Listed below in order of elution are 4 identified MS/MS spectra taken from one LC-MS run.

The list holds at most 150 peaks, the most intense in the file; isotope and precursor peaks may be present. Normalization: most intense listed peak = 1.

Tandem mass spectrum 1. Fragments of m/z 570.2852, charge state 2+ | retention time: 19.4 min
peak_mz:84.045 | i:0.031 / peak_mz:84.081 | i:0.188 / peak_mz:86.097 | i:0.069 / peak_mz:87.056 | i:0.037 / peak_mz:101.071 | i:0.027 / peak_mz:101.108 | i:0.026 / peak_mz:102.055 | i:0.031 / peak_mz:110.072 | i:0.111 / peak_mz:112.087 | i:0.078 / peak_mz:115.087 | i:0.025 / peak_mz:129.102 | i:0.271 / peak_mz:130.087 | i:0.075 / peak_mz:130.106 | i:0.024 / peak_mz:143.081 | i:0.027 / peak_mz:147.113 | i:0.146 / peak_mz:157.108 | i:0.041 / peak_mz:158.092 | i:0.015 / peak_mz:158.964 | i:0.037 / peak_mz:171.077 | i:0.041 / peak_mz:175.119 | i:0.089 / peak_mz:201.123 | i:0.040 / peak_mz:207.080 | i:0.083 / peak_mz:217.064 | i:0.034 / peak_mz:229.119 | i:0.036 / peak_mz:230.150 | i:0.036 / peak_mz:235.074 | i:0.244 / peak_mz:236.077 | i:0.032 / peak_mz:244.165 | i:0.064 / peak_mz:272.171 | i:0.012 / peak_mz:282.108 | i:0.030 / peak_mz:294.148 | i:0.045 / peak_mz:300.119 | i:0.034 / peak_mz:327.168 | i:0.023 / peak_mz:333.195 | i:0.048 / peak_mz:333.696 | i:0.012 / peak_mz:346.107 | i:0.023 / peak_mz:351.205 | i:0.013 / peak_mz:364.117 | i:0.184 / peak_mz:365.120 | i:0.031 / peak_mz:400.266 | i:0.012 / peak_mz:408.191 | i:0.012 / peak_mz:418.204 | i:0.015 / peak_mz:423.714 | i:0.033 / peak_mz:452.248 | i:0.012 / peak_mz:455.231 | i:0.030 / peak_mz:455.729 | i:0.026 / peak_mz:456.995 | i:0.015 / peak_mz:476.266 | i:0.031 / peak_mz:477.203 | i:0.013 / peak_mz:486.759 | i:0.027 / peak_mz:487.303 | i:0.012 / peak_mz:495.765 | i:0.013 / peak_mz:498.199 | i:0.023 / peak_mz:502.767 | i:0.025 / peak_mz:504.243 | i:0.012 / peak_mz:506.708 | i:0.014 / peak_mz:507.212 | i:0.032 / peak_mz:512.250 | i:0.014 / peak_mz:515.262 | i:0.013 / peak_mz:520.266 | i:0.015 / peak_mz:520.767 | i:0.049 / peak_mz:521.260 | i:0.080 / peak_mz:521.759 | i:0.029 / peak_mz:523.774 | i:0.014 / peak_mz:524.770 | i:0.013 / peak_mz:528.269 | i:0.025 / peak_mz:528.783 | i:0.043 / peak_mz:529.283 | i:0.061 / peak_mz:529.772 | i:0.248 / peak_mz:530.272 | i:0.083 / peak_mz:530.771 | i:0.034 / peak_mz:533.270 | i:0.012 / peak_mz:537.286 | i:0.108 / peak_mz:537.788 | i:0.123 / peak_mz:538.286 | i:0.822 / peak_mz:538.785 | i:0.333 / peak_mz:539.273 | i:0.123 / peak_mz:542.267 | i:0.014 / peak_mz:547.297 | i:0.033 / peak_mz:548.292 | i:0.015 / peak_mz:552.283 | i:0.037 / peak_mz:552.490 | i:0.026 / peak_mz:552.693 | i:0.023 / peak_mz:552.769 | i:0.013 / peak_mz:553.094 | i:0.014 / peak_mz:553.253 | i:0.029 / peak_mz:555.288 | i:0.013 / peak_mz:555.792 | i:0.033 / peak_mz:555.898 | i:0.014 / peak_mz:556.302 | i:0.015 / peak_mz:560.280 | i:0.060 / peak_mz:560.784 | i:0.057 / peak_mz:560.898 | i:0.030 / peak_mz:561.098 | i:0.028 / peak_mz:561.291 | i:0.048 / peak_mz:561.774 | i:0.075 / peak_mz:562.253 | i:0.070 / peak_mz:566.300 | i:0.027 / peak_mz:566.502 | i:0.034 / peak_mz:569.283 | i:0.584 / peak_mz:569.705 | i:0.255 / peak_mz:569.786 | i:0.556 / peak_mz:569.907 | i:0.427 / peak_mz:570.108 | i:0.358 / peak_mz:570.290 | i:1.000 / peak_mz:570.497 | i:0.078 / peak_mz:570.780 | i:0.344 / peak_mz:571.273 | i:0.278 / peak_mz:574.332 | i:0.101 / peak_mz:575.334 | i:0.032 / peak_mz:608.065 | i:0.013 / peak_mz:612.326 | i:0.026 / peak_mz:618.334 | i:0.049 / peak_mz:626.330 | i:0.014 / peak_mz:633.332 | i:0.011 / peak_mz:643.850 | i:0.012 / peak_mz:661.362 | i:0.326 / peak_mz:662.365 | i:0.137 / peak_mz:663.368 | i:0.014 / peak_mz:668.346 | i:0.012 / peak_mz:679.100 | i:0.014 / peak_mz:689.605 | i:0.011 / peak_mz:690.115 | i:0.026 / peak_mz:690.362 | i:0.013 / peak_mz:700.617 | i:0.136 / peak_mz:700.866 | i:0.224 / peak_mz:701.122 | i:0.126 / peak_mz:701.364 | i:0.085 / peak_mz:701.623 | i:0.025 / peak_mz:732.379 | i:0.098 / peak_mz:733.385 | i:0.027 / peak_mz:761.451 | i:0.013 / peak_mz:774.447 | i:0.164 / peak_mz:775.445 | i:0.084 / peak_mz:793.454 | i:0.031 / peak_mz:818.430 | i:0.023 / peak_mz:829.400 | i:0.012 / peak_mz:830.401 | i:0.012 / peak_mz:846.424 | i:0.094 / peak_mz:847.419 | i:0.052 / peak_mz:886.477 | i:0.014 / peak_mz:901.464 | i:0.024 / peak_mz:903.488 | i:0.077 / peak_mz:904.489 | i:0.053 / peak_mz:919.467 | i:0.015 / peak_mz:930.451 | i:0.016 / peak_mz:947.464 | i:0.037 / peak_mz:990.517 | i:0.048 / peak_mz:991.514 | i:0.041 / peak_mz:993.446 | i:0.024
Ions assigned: 538.29 -> precursor-CH4SO²⁺; 538.79 -> precursor-CH4SO²⁺ iso1; 129.10 -> y1-H2O; 84.08 -> imm(K-NH3); 147.11 -> y1; 732.38 -> b7; 846.42 -> b8; 112.09 -> imm(R-NH3); 130.09 -> y1-NH3; 561.77 -> precursor-NH3²⁺; 529.28 -> b5-H2O; 847.42 -> b8 iso1; 618.33 -> b6; 294.15 -> y2; 87.06 -> imm(N); 230.15 -> y2-CH4SO; 547.30 -> b5; 423.71 -> b8²⁺; 476.27 -> b4; 733.39 -> b7 iso1; 101.11 -> imm(K); 130.11 -> y1-H2O iso1; 818.43 -> a8; 919.47 -> y9-CH4SO; 829.40 -> b8-NH3; 408.19 -> y3; 830.40 -> b8-NH3 iso1
Proposed peptides:
1. RYGVAANNM(ox)K, good, 90%
Mods: oxidation on M9 | Formula: C47H78N16O15S | Calculated monoisotopic mass: 1138.5553 Da | Matched intensity: 23% | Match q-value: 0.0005 | Protein: PHD finger protein 3 (PHF3, Q92576)

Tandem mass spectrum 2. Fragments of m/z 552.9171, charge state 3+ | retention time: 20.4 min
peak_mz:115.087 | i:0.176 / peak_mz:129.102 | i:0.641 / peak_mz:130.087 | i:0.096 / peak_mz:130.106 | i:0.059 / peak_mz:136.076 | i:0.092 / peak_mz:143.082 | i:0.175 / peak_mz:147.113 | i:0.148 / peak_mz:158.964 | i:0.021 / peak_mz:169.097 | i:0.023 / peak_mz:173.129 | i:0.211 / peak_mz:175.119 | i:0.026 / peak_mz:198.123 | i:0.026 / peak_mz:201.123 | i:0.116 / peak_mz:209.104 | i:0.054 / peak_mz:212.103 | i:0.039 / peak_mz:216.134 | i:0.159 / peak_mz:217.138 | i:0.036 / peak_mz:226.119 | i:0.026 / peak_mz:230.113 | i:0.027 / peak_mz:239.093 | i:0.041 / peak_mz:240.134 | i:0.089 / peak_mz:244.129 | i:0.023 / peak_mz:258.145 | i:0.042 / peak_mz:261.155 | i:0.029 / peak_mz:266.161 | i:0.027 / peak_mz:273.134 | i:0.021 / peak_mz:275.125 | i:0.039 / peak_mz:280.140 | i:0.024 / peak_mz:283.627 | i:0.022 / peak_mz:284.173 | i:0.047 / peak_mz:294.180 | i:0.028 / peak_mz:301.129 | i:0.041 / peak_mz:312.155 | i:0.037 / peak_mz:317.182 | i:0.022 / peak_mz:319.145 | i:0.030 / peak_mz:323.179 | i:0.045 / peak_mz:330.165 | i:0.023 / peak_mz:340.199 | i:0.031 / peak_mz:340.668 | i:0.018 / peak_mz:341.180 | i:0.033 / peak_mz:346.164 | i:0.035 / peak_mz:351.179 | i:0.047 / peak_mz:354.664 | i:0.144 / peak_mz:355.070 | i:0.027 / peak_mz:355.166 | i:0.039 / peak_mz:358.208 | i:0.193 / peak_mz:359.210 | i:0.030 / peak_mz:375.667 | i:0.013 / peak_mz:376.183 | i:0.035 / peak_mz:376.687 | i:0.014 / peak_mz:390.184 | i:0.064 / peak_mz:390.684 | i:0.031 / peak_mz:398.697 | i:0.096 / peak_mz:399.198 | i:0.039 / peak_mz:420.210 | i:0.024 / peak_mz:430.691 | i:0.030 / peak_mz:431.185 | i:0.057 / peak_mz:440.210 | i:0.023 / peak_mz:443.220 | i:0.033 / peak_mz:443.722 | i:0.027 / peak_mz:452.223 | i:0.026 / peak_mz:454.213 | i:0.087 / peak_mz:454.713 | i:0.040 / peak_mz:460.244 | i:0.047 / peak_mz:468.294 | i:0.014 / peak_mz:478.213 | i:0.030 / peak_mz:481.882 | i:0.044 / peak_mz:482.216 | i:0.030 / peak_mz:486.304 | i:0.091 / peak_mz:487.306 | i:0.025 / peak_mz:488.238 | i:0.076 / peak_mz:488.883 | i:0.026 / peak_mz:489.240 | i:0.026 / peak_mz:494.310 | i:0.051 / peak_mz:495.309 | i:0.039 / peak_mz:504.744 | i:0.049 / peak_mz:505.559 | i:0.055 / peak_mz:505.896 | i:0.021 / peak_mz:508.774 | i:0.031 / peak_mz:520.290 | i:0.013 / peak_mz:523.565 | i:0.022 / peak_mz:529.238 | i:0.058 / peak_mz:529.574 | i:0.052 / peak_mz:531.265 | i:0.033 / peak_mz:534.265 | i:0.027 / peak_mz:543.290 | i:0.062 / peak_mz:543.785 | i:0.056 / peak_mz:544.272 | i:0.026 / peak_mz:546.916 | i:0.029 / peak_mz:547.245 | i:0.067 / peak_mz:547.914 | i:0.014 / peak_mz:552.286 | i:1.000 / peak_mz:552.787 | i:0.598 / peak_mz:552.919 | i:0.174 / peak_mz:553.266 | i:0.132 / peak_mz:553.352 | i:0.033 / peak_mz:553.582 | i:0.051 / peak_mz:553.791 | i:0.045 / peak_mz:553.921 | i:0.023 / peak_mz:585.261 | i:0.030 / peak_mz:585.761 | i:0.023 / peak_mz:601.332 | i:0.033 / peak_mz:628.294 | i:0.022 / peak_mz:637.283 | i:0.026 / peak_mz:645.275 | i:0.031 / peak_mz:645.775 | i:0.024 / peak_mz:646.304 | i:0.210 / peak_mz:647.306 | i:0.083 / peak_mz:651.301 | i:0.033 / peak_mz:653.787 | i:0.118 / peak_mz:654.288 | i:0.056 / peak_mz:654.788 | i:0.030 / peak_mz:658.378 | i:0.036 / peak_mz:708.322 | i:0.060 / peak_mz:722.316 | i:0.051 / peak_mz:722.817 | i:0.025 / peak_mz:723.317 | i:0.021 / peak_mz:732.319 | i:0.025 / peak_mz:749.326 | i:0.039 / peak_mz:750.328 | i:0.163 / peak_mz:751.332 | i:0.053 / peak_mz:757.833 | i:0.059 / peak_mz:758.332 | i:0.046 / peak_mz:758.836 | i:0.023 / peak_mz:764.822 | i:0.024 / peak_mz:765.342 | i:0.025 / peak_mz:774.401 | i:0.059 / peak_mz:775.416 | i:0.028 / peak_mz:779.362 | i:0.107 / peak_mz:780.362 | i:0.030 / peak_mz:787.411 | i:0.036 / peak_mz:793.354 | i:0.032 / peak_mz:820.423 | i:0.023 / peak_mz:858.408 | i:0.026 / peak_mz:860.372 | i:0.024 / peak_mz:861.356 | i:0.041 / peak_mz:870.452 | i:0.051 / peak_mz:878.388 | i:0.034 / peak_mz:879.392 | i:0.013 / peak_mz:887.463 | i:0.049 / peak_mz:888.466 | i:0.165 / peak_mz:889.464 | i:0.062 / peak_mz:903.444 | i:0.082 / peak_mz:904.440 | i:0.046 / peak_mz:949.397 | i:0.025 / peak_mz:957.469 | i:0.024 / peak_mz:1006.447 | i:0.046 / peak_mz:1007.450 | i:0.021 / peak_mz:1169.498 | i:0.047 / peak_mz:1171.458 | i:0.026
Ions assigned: 129.10 -> y1-H2O; 358.21 -> y3; 115.09 -> a2; 143.08 -> b2; 552.92 -> precursor³⁺; 750.33 -> y6; 147.11 -> y1; 354.66 -> b7²⁺; 653.79 -> y11²⁺; 779.36 -> b8; 130.09 -> y1-NH3; 136.08 -> imm(Y); 486.30 -> y4; 454.21 -> b9²⁺; 488.24 -> b5; 547.25 -> precursor-NH3³⁺; 390.18 -> b8²⁺; 708.32 -> b7; 130.11 -> y1-H2O iso1; 757.83 -> y13²⁺; 529.24 -> y14³⁺; 431.19 -> y7-NH3²⁺; 654.29 -> y11²⁺ iso1; 505.56 -> y13³⁺; 209.10 -> internal-AH; 751.33 -> y6 iso1; 529.57 -> y14³⁺ iso1; 722.32 -> y12²⁺; 460.24 -> a5; 351.18 -> b4; 1006.45 -> y9; 758.33 -> y13²⁺ iso1; 481.88 -> y12³⁺; 301.13 -> internal-HY; 861.36 -> y7-NH3; 454.71 -> b9²⁺ iso1; 212.10 -> internal-PN; 749.33 -> y13-NH3²⁺; 355.17 -> b7²⁺ iso1; 275.13 -> internal-HH; 346.16 -> internal-AHH; 878.39 -> y7; 601.33 -> y5; 651.30 -> b6; 341.18 -> y3-NH3; 793.35 -> y14²⁺; 340.20 -> y3-H2O; 645.28 -> y11-NH3²⁺; 390.68 -> b8²⁺ iso1; 482.22 -> y12³⁺ iso1; 780.36 -> b8 iso1; 654.79 -> y11²⁺ iso2; 585.26 -> y10²⁺; 359.21 -> y3 iso1; 430.69 -> y7-H2O²⁺; 261.16 -> y2; 546.92 -> precursor-H2O³⁺; 489.24 -> b5 iso1; 732.32 -> y6-H2O; 722.82 -> y12²⁺ iso1; 487.31 -> y4 iso1; 645.78 -> y11-NH3²⁺ iso1; 280.14 -> internal-AAH; 860.37 -> y7-H2O; 585.76 -> y10²⁺ iso1; 244.13 -> y2-NH3; 758.84 -> y13²⁺ iso2; 1007.45 -> y9 iso1; 723.32 -> y12²⁺ iso2; 505.90 -> y13³⁺ iso1; 273.13 -> internal-HY-CO; 468.29 -> y4-H2O; 879.39 -> y7 iso1; 375.67 -> y6²⁺
Proposed peptides:
1. AAAHHYGAQC(mmts)DKPNK, firm, 99%
Mods: methylthio (MMTS) blocking on C10 | Formula: C69H105N23O21S2 | Calculated monoisotopic mass: 1655.7297 Da | Matched intensity: 48% | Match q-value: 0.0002 | Protein: NADH dehydrogenase [ubiquinone] 1 alpha subcomplex subunit 8 (NDUFA8, P51970)

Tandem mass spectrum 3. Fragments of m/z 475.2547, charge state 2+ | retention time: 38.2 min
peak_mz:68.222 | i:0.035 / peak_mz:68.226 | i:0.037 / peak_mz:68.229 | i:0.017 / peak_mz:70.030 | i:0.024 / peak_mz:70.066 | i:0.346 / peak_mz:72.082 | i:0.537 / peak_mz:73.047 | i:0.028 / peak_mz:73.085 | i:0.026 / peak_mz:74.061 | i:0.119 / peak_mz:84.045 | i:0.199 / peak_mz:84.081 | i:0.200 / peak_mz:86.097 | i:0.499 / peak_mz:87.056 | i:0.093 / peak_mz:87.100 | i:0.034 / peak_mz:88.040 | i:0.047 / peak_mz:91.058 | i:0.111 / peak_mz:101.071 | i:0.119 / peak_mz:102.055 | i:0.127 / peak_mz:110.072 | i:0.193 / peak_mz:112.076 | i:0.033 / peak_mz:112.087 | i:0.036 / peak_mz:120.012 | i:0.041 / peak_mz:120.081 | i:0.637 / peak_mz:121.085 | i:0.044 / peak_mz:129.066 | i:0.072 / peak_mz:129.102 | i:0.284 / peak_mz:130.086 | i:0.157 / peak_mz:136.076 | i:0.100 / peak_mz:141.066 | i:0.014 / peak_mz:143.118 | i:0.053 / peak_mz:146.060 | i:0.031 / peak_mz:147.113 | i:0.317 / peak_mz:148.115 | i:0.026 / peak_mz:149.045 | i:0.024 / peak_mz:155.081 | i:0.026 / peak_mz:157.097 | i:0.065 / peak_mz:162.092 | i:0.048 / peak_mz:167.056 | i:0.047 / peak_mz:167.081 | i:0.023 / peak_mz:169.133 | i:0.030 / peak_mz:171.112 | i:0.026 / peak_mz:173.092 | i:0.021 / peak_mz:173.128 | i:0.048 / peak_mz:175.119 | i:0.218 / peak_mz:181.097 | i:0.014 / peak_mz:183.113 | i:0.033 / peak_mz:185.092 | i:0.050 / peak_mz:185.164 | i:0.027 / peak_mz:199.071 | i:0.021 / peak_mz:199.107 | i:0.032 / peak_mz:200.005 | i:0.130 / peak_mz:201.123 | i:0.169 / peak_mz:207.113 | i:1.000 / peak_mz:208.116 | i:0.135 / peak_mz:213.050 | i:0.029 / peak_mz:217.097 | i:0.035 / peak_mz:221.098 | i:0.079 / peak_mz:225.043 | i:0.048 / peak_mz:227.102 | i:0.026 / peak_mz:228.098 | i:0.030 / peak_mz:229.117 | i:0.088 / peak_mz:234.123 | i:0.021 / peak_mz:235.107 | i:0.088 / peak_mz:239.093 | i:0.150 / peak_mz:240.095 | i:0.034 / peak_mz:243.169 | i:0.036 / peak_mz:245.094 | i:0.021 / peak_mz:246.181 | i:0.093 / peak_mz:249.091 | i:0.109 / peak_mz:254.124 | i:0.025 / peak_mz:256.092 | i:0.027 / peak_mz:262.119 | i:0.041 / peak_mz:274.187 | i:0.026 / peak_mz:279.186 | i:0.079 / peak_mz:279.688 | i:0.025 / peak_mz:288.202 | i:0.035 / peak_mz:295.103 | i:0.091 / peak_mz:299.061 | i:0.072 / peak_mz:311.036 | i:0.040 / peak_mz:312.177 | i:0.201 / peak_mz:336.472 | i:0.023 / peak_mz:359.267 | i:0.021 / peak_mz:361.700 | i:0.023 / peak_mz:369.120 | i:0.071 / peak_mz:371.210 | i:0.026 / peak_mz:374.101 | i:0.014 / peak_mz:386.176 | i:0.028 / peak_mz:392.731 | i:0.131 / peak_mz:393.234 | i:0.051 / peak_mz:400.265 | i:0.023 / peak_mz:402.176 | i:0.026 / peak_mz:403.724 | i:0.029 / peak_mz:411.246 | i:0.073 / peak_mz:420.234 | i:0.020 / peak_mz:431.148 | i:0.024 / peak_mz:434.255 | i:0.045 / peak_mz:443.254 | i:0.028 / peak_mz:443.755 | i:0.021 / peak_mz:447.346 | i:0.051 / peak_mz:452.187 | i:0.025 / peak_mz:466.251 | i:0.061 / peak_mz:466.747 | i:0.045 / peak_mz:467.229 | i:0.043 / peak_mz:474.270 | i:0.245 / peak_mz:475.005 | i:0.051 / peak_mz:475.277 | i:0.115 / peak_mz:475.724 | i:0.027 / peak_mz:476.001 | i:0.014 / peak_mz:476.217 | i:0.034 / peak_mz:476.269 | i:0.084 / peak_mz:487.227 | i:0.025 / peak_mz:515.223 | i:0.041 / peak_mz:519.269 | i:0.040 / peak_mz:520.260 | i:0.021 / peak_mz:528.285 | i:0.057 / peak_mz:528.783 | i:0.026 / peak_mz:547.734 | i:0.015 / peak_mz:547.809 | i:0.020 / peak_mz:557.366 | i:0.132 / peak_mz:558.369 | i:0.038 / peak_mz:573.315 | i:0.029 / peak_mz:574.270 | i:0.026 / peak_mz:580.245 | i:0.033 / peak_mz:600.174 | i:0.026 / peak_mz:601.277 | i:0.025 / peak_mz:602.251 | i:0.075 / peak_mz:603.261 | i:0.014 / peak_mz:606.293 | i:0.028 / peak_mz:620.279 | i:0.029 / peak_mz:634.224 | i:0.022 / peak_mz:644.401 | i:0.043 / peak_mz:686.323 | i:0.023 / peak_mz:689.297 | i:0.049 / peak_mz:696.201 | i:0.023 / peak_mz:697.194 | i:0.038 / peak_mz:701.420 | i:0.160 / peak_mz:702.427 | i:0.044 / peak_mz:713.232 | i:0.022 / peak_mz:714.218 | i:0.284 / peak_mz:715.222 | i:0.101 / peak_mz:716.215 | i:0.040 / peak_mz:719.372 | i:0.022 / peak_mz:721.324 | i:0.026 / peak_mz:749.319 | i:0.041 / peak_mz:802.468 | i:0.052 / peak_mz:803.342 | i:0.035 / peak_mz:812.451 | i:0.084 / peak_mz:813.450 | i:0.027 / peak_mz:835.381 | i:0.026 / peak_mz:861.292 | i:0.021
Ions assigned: 72.08 -> imm(V); 86.10 -> imm(L/I); 70.07 -> imm(P); 147.11 -> y1; 129.10 -> y1-H2O; 84.08 -> imm(K-NH3); 701.42 -> y7; 130.09 -> y1-NH3; 557.37 -> y5; 392.73 -> y8-H2O²⁺; 74.06 -> imm(T); 249.09 -> b2; 246.18 -> y2; 221.10 -> a2; 279.19 -> y5²⁺; 466.25 -> precursor-H2O²⁺; 802.47 -> y8; 393.23 -> y8-H2O²⁺ iso1; 185.09 -> b2-CH4SO; 702.43 -> y7 iso1; 644.40 -> y6; 558.37 -> y5 iso1; 87.10 -> imm(L/I) iso1; 443.25 -> precursor-CH4SO²⁺; 73.09 -> imm(V) iso1; 148.12 -> y1 iso1; 279.69 -> y5²⁺ iso1; 686.32 -> b7-H2O; 443.76 -> precursor-CH4SO²⁺ iso1; 359.27 -> y3
Proposed peptides:
1. M(ox)TGSPTLVK, firm, 99%
Mods: oxidation on M1 | Formula: C40H72N10O14S | Calculated monoisotopic mass: 948.4950 Da | Matched intensity: 32% | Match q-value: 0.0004 | Protein: Forkhead box protein P4 (FOXP4, Q8IVH2)

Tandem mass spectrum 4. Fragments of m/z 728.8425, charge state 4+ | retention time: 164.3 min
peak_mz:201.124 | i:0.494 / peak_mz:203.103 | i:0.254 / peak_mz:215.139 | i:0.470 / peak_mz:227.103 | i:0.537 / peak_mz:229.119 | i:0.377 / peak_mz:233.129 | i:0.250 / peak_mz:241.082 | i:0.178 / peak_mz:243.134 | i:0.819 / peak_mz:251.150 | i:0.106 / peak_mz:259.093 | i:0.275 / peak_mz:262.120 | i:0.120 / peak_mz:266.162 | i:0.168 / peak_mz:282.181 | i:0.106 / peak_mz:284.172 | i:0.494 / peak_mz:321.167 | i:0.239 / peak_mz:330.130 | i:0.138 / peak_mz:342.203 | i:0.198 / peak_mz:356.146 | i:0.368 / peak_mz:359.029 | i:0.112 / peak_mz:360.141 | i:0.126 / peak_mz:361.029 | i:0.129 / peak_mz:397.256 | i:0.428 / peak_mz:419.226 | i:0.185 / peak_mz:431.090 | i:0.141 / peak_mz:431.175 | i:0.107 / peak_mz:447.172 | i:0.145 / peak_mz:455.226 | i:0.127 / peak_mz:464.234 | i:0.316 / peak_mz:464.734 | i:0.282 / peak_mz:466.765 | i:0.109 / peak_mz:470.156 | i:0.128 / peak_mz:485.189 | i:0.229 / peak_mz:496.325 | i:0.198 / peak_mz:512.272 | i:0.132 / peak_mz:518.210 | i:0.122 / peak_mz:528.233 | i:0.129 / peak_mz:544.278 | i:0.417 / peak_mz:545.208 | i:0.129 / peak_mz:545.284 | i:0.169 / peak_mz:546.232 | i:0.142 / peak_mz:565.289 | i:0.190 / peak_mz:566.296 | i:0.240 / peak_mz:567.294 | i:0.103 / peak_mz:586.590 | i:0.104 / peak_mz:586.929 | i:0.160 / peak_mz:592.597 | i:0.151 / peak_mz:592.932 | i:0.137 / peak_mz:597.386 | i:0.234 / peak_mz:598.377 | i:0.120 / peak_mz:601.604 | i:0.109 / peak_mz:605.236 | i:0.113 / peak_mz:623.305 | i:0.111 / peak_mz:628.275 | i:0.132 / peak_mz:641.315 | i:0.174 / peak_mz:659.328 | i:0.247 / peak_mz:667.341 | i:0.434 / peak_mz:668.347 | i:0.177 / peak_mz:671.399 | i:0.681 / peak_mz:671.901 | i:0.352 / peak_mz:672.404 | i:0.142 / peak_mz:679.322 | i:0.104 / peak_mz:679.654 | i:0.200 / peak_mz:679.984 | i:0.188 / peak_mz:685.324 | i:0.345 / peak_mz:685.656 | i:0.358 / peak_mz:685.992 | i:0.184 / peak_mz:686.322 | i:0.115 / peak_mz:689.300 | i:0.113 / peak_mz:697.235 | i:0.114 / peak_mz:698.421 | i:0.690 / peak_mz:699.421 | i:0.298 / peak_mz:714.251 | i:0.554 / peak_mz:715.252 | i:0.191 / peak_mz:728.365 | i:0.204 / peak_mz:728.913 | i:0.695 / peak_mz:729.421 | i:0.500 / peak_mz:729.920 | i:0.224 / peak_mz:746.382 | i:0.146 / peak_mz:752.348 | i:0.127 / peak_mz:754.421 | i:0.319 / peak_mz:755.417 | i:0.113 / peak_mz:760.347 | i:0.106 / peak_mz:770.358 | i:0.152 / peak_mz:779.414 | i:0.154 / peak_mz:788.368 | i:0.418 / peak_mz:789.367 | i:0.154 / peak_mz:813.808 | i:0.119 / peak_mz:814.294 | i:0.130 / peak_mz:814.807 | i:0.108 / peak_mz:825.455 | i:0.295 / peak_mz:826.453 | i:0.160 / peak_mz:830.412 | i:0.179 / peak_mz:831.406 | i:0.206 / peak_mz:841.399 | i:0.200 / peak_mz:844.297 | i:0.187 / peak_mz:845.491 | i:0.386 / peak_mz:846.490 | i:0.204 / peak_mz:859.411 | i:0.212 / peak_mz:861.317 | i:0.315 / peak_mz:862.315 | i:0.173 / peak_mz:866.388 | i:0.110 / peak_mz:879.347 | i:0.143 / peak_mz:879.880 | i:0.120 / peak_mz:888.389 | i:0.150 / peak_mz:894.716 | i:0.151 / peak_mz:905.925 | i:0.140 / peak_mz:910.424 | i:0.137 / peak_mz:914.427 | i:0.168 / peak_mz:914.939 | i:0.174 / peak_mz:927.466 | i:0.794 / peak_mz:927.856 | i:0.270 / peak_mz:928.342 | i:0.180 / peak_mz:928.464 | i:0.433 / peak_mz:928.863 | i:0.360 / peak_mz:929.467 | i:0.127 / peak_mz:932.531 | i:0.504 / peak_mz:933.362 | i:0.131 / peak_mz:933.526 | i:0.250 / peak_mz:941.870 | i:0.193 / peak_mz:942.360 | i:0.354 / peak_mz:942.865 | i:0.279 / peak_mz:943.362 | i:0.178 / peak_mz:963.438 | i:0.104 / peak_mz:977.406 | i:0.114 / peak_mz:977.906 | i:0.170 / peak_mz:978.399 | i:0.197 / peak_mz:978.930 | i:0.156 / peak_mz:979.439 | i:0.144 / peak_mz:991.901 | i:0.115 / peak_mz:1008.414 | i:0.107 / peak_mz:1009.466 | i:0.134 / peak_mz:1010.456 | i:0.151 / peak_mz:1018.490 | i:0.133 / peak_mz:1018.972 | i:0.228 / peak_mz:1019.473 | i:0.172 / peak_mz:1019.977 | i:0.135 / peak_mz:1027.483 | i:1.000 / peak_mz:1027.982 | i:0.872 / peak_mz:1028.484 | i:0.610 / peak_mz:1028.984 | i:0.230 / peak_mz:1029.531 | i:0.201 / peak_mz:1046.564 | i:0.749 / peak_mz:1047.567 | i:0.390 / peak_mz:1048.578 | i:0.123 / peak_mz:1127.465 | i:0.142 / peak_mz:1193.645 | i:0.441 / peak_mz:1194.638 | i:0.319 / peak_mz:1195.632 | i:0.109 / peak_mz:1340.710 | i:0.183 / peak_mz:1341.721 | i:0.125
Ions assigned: 1027.48 -> y17²⁺; 1027.98 -> y17²⁺ iso1; 243.13 -> b2; 1046.56 -> y9; 698.42 -> y6; 1028.48 -> y17²⁺ iso2; 932.53 -> y8; 284.17 -> y2; 215.14 -> a2; 1193.65 -> y10; 397.26 -> y3; 788.37 -> b7; 1047.57 -> y9 iso1; 845.49 -> y7; 356.15 -> internal-PEE; 685.66 -> y17³⁺ iso1; 685.32 -> y17³⁺; 1194.64 -> y10 iso1; 699.42 -> y6 iso1; 659.33 -> b6; 1028.98 -> y17²⁺ iso3; 485.19 -> internal-PEEE; 1018.97 -> y17-NH3²⁺; 859.41 -> b8; 831.41 -> a8; 846.49 -> y7 iso1; 1029.53 -> y9-NH3; 841.40 -> b8-H2O; 342.20 -> b3; 496.33 -> y4; 685.99 -> y17³⁺ iso2; 1340.71 -> y11; 641.32 -> b6-H2O; 1019.47 -> y17-NH3²⁺ iso1; 914.43 -> y15²⁺; 266.16 -> y2-H2O; 789.37 -> b7 iso1; 770.36 -> b7-H2O; 447.17 -> internal-STEE; 905.93 -> y15-NH3²⁺; 330.13 -> internal-EEA; 1019.98 -> y17-NH3²⁺ iso2; 512.27 -> b5-H2O; 360.14 -> internal-TEE; 1341.72 -> y11 iso1; 1048.58 -> y9 iso2; 686.32 -> y17³⁺ iso3; 466.77 -> y8²⁺; 1195.63 -> y10 iso2; 431.18 -> internal-TEEA
Proposed peptides:
1. IEVSTEEAPEEENDFFNSFTTVLHK, firm, 99%
Mods: none | Formula: C129H190N30O47 | Calculated monoisotopic mass: 2911.3400 Da | Matched intensity: 42% | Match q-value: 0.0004 | Protein: PHD finger protein 3 (PHF3, Q92576)

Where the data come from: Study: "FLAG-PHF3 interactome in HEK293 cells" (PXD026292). Derived from Homo sapiens. The study identifies PHF3 as a reader of the phosphorylated RNA polymerase II C-terminal domain and a regulator of transcription and mRNA stability. This dataset maps the PHF3 interactome: FLAG-tagged PHF3 was transiently expressed in HEK293T cells and immunoprecipitated with anti-FLAG beads, with empty-vector immunoprecipitations as controls, across several independent experiments. Experimental condition: strain: HEK293T; material: cells (anti-FLAG immunoprecipitate); time: 48 h after transfection. The proteins were cleaved with trypsin. The fragmentation method was HCD, and the measurements were made on Q Exactive.